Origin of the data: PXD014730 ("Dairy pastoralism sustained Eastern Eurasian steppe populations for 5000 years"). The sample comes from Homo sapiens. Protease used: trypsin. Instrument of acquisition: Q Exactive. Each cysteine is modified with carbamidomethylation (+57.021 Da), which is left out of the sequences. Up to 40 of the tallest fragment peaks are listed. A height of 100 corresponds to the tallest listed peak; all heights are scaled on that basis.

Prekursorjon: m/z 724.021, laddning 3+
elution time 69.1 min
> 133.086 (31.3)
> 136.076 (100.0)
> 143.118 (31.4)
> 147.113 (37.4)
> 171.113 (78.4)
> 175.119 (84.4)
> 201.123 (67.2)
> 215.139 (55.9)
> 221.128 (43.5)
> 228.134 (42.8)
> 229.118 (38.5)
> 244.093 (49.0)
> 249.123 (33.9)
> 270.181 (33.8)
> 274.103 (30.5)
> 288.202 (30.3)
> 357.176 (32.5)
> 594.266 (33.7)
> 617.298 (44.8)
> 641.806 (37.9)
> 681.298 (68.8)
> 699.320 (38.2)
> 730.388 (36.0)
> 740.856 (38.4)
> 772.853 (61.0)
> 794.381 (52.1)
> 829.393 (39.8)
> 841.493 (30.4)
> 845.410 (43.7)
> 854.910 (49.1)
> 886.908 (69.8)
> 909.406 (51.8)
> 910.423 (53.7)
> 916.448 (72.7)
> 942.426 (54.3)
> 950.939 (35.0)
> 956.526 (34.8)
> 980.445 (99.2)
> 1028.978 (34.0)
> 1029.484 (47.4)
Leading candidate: LGVQDLFN[+0.9840]SSKADLSGM[+15.9949]SGAR - confident
Modified residues: deamidation on N8 and oxidation on M17 | Elemental formula: C90H148N26O34S | Calculated mass: 2169.0372 Da | Bonds covered: 14 of 20 | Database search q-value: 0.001 | Protein's organism: Homo sapiens | Measured neutral mass: 2169.041 Da | Order not fixed by the main ion series: S9-K11, G16-A20
Peaks accounted for: 143.118 (a2) | 171.113 (b2) | 175.119 (y1) | 201.123 (internal LS) | 228.134 (internal VQ) | 229.118 (internal DL) | 244.093 (internal QD) | 270.181 (b3) | 357.176 (internal QDL) | 594.266 (y6) | 617.298 (y7-CH4SO) | 641.806 (y13++) | 681.298 (y7) | 699.320 (y14++) | 730.388 (y8-CH4SO) | 740.856 (y15-CH4SO++) | 772.853 (y15++) | 794.381 (y8) | 829.393 (y16++) | 845.410 (y9-CH4SO) | 854.910 (y17-CH4SO++) | 886.908 (y17++) | 909.406 (y9) | 916.448 (y10-CH4SO) | 942.426 (y18-NH3++) | 950.939 (y18++) | 980.445 (y10) | 1028.978 (y20++) | 1029.484 (y20++ isotope)